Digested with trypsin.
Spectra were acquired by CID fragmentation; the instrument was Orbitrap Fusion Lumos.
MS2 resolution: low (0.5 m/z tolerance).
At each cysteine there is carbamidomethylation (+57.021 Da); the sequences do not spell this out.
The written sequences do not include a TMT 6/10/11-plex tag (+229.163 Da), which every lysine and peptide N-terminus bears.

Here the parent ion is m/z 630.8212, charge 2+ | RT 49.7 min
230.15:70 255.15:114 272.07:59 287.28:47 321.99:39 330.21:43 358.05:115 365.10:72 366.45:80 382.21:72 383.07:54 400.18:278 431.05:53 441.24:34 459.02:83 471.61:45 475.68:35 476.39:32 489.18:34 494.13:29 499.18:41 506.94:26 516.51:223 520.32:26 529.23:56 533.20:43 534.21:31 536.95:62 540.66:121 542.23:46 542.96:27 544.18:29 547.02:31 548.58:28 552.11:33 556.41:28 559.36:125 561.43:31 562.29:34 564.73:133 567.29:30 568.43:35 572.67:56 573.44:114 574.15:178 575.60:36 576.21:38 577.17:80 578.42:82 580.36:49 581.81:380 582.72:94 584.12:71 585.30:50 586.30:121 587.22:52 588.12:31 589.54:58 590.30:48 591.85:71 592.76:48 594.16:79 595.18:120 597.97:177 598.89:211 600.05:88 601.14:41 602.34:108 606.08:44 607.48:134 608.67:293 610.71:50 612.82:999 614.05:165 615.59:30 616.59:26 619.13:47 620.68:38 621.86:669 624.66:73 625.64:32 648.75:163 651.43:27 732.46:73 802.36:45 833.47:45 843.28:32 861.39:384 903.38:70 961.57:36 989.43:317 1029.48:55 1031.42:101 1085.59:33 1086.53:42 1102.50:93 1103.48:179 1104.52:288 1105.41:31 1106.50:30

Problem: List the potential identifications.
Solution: GATGDTEQPR
Est. probability: 99%

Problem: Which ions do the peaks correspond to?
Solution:
precursor-H2O++ 621.86
b(7) 861.39
b(8) 989.43
y(3) 400.18
b(2) 358.05
y(2)-NH3 255.15
b(6) 732.46
y(3)-H2O 382.21
y(8) 903.38
y(2) 272.07
y(4) 529.23
b(1) 287.28
y(7) 802.36
a(2) 330.21
b(9) 1086.53
b(3)-H2O 441.24
b(7)-H2O 843.28

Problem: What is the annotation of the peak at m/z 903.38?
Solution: m/z 903.38, ion y(8), the last 8 residues (TGDTEQPR), charge 1+.